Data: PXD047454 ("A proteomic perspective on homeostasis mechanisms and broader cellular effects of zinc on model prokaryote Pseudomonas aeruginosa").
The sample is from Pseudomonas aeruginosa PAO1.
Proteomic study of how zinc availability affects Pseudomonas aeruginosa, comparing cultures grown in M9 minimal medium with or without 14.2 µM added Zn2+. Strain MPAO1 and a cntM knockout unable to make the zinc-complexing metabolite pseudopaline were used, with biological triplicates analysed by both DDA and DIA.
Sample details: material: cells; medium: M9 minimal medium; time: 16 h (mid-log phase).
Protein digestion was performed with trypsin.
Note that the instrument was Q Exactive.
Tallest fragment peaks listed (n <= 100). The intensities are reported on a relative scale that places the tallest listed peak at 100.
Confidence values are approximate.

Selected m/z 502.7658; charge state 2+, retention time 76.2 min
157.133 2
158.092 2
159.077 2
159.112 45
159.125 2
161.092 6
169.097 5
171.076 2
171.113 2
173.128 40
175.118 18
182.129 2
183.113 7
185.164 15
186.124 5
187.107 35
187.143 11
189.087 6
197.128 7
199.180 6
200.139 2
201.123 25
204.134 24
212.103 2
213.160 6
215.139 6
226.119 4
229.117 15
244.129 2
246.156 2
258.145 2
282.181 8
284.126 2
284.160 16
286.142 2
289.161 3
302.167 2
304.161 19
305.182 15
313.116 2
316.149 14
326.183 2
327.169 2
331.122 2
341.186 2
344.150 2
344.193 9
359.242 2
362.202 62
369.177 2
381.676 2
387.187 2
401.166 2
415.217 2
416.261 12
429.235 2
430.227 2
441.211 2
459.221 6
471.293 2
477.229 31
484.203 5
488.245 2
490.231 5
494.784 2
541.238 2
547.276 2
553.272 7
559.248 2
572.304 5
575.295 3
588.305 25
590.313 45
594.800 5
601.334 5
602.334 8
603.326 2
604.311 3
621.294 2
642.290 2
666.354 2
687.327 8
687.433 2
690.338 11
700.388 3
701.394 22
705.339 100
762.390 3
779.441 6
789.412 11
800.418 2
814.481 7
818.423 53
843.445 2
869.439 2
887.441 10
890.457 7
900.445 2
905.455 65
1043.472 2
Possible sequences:
#1 VSIDLDGTGK | 0.99
Mods: none
Chemical formula: C42H73N11O17
Monoisotopic mass: 1003.5186 Da
Error: -1.5 ppm
Share of listed intensity explained: 65%
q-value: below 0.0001
Protein match: Imidazoleglycerol-phosphate dehydratase (hisB, Q9HU41)
Residues: 19-28
Neutral mass: 1003.517 Da
Stretches of unproven order: G9-K10
Fragment annotation:
| m/z | ion |
|---|---|
| 159.077 | GT internal |
| 159.112 | a2 |
| 169.097 | b2-H2O |
| 173.128 | SI-CO internal |
| 183.113 | SI-H2O internal |
| 186.124 | y2-H2O |
| 187.107 | b2 |
| 201.123 | SI internal |
| 204.134 | y2 |
| 229.117 | ID internal |
| 282.181 | b3-H2O |
| 305.182 | y3 |
| 316.149 | SID internal |
| 331.122 | DGTG internal |
| 344.193 | y4-H2O |
| 362.202 | y4 |
| 387.187 | LDGT internal |
| 401.166 | DLDG internal |
| 415.217 | b4 |
| 429.235 | SIDL internal |
| 459.221 | y5-H2O |
| 477.229 | y5 |
| 572.304 | y6-H2O |
| 590.313 | y6 |
| 687.327 | y7-H2O |
| 705.339 | y7 |
| 800.418 | y8-H2O |
| 818.423 | y8 |
| 887.441 | y9-H2O |
| 905.455 | y9 |
Apparently also in the isolation window: STIIGDAVAR [z=2] - y1 175.118, b2 189.087, y2 246.156, b3 302.167, y4 416.261, y6 588.305, y7 701.394, y8 814.481